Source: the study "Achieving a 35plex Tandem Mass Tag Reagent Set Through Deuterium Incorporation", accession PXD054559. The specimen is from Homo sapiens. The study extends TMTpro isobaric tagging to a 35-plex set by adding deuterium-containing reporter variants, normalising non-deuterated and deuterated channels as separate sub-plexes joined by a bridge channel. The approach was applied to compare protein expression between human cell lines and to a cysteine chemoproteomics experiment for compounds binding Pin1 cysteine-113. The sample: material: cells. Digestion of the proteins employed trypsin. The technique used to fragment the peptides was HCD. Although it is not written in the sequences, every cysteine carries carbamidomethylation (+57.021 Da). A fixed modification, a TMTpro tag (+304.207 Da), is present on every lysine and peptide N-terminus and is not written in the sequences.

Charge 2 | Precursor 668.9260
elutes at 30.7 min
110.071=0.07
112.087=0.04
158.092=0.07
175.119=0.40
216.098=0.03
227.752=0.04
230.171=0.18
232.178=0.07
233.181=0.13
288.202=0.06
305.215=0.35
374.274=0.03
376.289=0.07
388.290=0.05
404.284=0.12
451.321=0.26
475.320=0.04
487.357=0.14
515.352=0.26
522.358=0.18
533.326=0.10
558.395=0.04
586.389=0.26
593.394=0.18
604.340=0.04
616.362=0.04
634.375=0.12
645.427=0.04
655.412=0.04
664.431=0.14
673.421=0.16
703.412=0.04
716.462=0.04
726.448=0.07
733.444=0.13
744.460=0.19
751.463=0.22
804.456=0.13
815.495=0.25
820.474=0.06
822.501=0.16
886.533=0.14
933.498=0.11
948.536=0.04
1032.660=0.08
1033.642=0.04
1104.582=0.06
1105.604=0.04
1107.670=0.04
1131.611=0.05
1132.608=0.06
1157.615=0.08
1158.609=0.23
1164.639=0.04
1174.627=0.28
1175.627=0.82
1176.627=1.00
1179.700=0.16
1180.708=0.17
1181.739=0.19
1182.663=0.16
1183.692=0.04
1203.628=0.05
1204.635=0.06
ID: PLASAAAK 99%
Molecular formula: C48[13C]14H107N11[15N]4O16 | Calculated monoisotopic mass: 1335.8371 Da | Mass error: +0.2 ppm | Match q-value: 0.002 | Protein: Transportin-3 (TNPO3, Q9Y5L0) | Protein positions: 514-521 | Species: Homo sapiens | Measured neutral mass: 1335.837 Da | Order not shown by the fragments: P1-L2
Labelled peaks: 305.215: whole tag | 515.352: b2 | 451.321: y1 | 586.389: b3 | 815.495: b6 | 751.463: y5 | 744.460: b5 | 522.358: y2 | 593.394: y3 | 822.501: y6 | 673.421: b4 | 487.357: a2 | 664.431: y4 | 886.533: b7 | 726.448: b5-H2O | 716.462: a5 | 558.395: a3 | 645.427: a4 | 655.412: b4-H2O | 374.274: a1